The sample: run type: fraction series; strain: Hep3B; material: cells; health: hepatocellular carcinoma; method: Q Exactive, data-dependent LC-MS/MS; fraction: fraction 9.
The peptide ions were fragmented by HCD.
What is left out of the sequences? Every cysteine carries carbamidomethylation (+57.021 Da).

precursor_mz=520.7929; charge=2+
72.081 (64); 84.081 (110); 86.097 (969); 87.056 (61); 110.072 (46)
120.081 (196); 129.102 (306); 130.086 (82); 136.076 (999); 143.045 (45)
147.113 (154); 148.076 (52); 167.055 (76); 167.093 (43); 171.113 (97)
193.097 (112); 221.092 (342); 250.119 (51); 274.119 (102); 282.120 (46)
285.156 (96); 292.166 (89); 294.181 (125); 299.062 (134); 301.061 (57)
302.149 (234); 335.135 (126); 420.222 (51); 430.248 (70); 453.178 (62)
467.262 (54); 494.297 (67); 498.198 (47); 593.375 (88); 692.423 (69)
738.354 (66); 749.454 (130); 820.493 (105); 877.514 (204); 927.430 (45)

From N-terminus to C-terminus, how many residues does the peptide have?
Peptide length = 10 residues.

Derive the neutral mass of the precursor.
In daltons, 1039.571, from (m/z − 1.00728) × 2.

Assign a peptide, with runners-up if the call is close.
* YGAGVVTVFK - 99%

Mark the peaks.
72.08: immonium V, 84.08: immonium K-NH3, 120.08: immonium F, 129.10: y1-H2O, 130.09: y1-NH3, 136.08: immonium Y, 147.11: y1, 193.10: a2, 221.09: b2, 274.12: b3-H2O, 285.16: internal-GAGV, 294.18: y2, 494.30: y4, 749.45: y7, 820.49: y8, 877.51: y9

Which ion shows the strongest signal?
At m/z 136.076: immonium Y, corresponding to the immonium ion of tyrosine.

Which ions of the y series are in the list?
y1, y2, y4, y7, y8 and y9.